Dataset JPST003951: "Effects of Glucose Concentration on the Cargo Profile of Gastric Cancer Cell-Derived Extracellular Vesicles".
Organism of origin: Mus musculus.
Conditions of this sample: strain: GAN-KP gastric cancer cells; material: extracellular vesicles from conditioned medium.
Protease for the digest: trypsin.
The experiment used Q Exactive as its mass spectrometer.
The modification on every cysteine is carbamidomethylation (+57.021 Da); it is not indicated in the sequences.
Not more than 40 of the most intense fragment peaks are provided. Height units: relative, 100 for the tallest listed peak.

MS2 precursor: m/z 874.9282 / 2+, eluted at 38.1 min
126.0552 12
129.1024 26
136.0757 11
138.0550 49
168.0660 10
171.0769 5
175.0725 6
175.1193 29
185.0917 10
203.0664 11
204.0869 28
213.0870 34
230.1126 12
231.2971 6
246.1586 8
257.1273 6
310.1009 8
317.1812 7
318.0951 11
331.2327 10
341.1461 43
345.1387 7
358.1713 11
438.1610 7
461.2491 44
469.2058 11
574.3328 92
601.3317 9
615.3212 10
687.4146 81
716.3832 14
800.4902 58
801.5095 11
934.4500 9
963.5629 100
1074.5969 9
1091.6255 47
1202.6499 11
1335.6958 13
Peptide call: SDDPDQQYLILNTAR (prob. 99%)
PTMs: none | Molecular formula: C74H117N21O28 | Monoisotopic mass: 1747.8377 Da | Mass error: +2.4 ppm | Intensity explained: 73% | Bond coverage: 10 of 14 | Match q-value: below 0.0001 | Source protein: Vacuolar protein sorting-associated protein 35 (Vps35, Q9EQH3) | Protein positions: 500-514 | Residues whose order the peaks leave open: S1-D2, P4-Q6, N12-T13
Marked peaks: Imm-Y 136.0757, a2 175.0725, y1 175.1193, int. DP-CO 185.0917, b2 203.0664, int. DP 213.0870, y2 246.1586, int. QQ 257.1273, b3 318.0951, int. PDQ 341.1461, y4 461.2491, int. PDQQ 469.2058, y5 574.3328, y10-H2O²⁺ 601.3317, y6 687.4146, y12²⁺ 716.3832, y7 800.4902, y8 963.5629, y9-NH3 1074.5969, y9 1091.6255, y10-NH3 1202.6499